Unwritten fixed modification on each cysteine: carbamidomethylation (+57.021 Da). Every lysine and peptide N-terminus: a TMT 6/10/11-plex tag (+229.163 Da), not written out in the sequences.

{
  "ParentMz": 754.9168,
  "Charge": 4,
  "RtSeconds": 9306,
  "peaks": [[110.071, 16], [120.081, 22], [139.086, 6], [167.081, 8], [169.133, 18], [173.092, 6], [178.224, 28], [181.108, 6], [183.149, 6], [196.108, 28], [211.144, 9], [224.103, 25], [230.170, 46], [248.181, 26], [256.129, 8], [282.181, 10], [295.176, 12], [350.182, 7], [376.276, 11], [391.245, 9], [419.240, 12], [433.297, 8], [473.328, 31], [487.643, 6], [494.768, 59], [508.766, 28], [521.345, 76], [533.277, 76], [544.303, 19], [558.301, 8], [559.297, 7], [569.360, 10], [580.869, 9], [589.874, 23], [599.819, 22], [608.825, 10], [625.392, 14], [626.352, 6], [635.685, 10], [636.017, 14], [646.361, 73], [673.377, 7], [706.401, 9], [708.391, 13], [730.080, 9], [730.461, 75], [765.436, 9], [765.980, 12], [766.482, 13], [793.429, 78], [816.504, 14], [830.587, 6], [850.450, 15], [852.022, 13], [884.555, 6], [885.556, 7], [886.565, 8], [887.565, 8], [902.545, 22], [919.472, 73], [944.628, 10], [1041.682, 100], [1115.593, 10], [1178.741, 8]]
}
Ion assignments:
mz,ion
110.071,immonium H
120.081,immonium F
173.092,int(TA)
183.149,int(PL-CO)
211.144,int(PL)
230.170,tag ion
282.181,int(APL)
376.276,y(1)
419.240,int(PLAH)
473.328,y(2)
521.345,y(5)++
533.277,b(3)
569.360,int(PNK)
589.874,y(6)++
625.392,y(7)++
646.361,b(4)
730.461,y(9)++
765.436,a(5)
765.980,y(10)++
766.482,y(10)++ 13C
793.429,b(5)
816.504,y(11)++
830.587,y(3)
850.450,b(6)
852.022,y(12)++
902.545,y(13)++
919.472,b(7)-H3PO4
944.628,y(4)
1041.682,y(5)
1115.593,b(9)-H3PO4
1178.741,y(6)
Peptide matches:
#1 TSDIFGS[Phospho]PVTATAPLAHPNKPK: 0.99
PTMs: phosphorylation on S7
Theoretical neutral mass: 3015.6403 Da
Precursor error: -0.7 ppm
Intensity explained: 66%
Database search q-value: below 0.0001
Observed mass: 3015.638 Da
Order not fixed by the main ion series: T1-D3, S7-V9, P14-L15

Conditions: Taxon: Mus musculus. Phosphoproteomic comparison of IRE1 knockout mouse embryonic fibroblasts with knockout cells re-expressing HA-tagged IRE1, grown in 25 mM glucose medium. Biological replicates of both genotypes were TMT-labelled, pooled and analysed in a single multiplexed run after phosphopeptide enrichment. Conditions of this sample: strain: mouse embryonic fibroblasts; material: cells; medium: 25 mM glucose medium; extract: Fe-NTA phosphopeptide enrichment; mixed genotypes: IRE1 knockout and IRE1 knockout with IRE1-HA re-expression. The digesting enzyme was trypsin. Setup: Orbitrap Fusion Lumos, HCD.